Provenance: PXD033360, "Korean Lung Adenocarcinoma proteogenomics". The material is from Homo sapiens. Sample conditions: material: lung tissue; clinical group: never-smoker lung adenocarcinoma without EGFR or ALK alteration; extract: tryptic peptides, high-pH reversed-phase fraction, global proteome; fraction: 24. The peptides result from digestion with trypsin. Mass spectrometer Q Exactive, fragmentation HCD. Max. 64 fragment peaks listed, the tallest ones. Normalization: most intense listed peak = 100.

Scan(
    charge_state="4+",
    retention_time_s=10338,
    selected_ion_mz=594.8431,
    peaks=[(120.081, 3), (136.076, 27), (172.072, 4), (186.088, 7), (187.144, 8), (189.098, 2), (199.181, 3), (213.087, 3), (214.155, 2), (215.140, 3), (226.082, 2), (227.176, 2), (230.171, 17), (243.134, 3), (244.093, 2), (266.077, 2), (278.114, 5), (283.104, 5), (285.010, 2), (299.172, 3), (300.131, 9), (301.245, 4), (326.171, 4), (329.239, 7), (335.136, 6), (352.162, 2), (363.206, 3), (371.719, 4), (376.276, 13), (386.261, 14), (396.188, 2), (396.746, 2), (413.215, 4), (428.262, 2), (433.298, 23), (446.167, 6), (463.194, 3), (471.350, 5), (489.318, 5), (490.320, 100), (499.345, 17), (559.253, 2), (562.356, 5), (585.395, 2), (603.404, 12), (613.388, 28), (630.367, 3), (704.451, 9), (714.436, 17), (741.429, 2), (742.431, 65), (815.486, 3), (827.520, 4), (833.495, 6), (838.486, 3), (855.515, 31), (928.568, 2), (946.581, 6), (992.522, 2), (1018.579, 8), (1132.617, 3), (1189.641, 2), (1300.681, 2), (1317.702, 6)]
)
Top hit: (tmt)-VGLNELYNGQILETIGGK(tmt)
P(correct): 99%
Competing matches: none found
Monoisotopic mass: 2375.3466 Da; Backbone bonds with an ion: 17 of 17; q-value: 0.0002; Order not fixed by the main ion series: none
Labelled peaks:
136.076,imm. Y
172.072,int NG
186.088,int GQ
187.144,int TI-CO
199.181,int IL-CO
215.140,int TI
226.082,int NE-H2O
227.176,int IL
230.171,tag ion
243.134,int EL
244.093,int NE
278.114,int YN
299.172,int GQI
300.131,int NGQ
301.245,a1
329.239,b1
335.136,int YNG
376.276,y1
386.261,b2
413.215,int NGQI
433.298,y2
463.194,int YNGQ
471.350,a3
490.320,y3
499.345,b3
585.395,y4-H2O
603.404,y4
613.388,b4
704.451,y5
714.436,a5
742.431,b5
815.486,y6-H2O
827.520,a6
833.495,y6
838.486,b6-NH3
855.515,b6
928.568,y7-H2O
946.581,y7
1018.579,b7
1132.617,b8
1189.641,b9
1300.681,b10-NH3
1317.702,b10